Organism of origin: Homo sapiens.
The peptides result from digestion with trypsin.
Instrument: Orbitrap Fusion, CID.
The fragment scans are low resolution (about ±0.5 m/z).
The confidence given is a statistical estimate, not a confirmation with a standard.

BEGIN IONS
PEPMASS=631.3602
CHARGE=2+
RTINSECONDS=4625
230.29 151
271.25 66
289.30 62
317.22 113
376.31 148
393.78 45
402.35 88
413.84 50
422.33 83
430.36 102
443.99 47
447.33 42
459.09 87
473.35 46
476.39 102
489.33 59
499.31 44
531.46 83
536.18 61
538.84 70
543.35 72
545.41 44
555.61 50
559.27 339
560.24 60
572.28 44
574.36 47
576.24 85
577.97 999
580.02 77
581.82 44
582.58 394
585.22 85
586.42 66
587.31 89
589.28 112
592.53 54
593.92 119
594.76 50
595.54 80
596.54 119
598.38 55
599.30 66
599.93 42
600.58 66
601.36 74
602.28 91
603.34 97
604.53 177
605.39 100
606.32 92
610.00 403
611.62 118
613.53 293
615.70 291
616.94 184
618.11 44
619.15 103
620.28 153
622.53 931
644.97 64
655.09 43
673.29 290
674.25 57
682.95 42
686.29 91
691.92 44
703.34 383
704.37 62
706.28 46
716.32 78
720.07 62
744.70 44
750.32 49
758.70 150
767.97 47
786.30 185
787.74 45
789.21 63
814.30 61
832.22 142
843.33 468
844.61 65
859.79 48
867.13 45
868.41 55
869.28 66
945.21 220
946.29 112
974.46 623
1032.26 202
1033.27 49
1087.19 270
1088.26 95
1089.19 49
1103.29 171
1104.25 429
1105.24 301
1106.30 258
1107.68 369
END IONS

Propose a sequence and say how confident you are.
1. (+229.16)-SLENLGMLR: 99%

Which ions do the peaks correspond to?
622.53 [p-18^2]; 974.46 [b7]; 843.33 [b6]; 703.34 [y6]; 559.27 [b3]; 673.29 [b4]; 786.30 [b5]; 832.22 [y7]; 317.22 [b1]; 589.28 [y5]; 686.29 [y6-17]; 459.09 [y4-17]; 704.37 [y6 iso1]; 814.30 [y7-18]; 560.24 [b3 iso1]; 674.25 [b4 iso1]; 572.28 [y5-17]

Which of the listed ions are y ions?
y5, y6 and y7.

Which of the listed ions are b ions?
b1, b3, b4, b5, b6 and b7.

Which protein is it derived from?
Protein O-mannosyl-transferase TMTC4 (TMTC4, Q5T4D3), residues 257 to 265.

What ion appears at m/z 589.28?
m/z 589.28 is y5: the last 5 residues (LGMLR), charge 1+.